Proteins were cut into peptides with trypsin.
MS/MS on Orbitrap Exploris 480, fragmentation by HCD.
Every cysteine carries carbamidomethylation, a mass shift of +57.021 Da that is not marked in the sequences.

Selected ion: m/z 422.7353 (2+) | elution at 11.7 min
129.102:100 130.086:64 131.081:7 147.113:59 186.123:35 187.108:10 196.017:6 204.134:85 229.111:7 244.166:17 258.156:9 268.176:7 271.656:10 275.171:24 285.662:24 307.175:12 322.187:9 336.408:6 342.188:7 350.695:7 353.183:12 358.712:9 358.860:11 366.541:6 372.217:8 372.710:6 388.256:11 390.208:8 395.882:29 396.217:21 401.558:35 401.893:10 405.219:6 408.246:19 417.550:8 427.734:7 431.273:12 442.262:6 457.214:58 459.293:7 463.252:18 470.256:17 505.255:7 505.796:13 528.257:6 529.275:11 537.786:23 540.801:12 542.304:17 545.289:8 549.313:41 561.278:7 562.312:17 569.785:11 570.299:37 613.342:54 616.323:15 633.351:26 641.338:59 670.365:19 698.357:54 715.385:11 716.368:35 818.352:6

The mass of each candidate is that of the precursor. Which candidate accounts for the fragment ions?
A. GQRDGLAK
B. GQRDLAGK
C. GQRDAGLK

B
Matched b and y ions per candidate: 6 for A, 10 for B and 7 for C.

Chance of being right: 0.98
Fragment annotation: 147.113 (y1 +K) | 204.134 (y2 +G) | 275.171 (y3 +A) | 388.256 (y4 +L) | 342.188 (b3 +GQR) | 457.214 (b4 +D) | 229.111 (b4++) | 570.299 (b5 +L) | 641.338 (b6 +A) | 698.357 (b7 +G) | 129.102 (y1-H2O) | 130.086 (y1-NH3) | 186.123 (y2-H2O) | 187.108 (y2-NH3) | 542.304 (a5) | 613.342 (a6) | 670.365 (a7)